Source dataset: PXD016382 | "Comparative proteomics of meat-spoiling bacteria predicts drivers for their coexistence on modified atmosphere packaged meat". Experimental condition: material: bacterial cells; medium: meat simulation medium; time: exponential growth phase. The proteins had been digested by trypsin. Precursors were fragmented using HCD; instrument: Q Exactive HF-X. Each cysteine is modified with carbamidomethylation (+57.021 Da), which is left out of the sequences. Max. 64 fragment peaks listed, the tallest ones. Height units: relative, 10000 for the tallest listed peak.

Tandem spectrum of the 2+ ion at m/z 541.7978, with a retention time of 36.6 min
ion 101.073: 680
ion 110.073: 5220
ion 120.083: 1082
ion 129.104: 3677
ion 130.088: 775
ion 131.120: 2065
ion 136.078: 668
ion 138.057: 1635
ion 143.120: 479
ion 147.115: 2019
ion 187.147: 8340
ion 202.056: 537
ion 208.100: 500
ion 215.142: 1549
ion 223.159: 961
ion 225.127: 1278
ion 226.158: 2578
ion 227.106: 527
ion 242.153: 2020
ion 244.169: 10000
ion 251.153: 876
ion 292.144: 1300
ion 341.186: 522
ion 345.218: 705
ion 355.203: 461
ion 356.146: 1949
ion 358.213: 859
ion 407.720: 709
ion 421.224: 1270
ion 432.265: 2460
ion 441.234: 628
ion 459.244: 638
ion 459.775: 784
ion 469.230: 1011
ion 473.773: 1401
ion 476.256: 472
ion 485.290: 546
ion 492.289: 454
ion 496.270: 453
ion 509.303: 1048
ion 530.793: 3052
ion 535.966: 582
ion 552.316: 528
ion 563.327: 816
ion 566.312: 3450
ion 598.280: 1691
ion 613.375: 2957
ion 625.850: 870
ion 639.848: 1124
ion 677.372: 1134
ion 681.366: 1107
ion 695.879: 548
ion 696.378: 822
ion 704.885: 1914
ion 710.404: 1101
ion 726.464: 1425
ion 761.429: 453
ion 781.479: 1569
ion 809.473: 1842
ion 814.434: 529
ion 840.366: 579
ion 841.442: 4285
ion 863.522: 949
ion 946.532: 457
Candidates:
* IQPEELEPK | probable
Calculated monoisotopic mass: 1081.5655 Da
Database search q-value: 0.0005
Observed mass: 1081.581 Da
Order taken from the database: I1-Q2, P3-E7
What each peak is:
ion 101.073: 680 <immonium Q>
ion 110.073: 5220 <n/a>
ion 120.083: 1082 <n/a>
ion 129.104: 3677 <y(1)-H2O>
ion 130.088: 775 <y(1)-NH3>
ion 131.120: 2065 <n/a>
ion 136.078: 668 <n/a>
ion 138.057: 1635 <n/a>
ion 143.120: 479 <n/a>
ion 147.115: 2019 <y(1)>
ion 187.147: 8340 <n/a>
ion 202.056: 537 <n/a>
ion 208.100: 500 <n/a>
ion 215.142: 1549 <n/a>
ion 223.159: 961 <n/a>
ion 225.127: 1278 <b(2)-NH3>
ion 226.158: 2578 <y(2)-H2O>
ion 227.106: 527 <n/a>
ion 242.153: 2020 <b(2)>
ion 244.169: 10000 <y(2)>
ion 251.153: 876 <n/a>
ion 292.144: 1300 <n/a>
ion 341.186: 522 <n/a>
ion 345.218: 705 <n/a>
ion 355.203: 461 <y(3)-H2O>
ion 356.146: 1949 <n/a>
ion 358.213: 859 <n/a>
ion 407.720: 709 <n/a>
ion 421.224: 1270 <y(7)++>
ion 432.265: 2460 <n/a>
ion 441.234: 628 <n/a>
ion 459.244: 638 <n/a>
ion 459.775: 784 <n/a>
ion 469.230: 1011 <n/a>
ion 473.773: 1401 <n/a>
ion 476.256: 472 <n/a>
ion 485.290: 546 <n/a>
ion 492.289: 454 <n/a>
ion 496.270: 453 <n/a>
ion 509.303: 1048 <n/a>
ion 530.793: 3052 <n/a>
ion 535.966: 582 <n/a>
ion 552.316: 528 <n/a>
ion 563.327: 816 <n/a>
ion 566.312: 3450 <n/a>
ion 598.280: 1691 <internal PEELE>
ion 613.375: 2957 <n/a>
ion 625.850: 870 <n/a>
ion 639.848: 1124 <n/a>
ion 677.372: 1134 <n/a>
ion 681.366: 1107 <n/a>
ion 695.879: 548 <n/a>
ion 696.378: 822 <n/a>
ion 704.885: 1914 <n/a>
ion 710.404: 1101 <n/a>
ion 726.464: 1425 <n/a>
ion 761.429: 453 <n/a>
ion 781.479: 1569 <n/a>
ion 809.473: 1842 <n/a>
ion 814.434: 529 <n/a>
ion 840.366: 579 <n/a>
ion 841.442: 4285 <y(7)>
ion 863.522: 949 <n/a>
ion 946.532: 457 <n/a>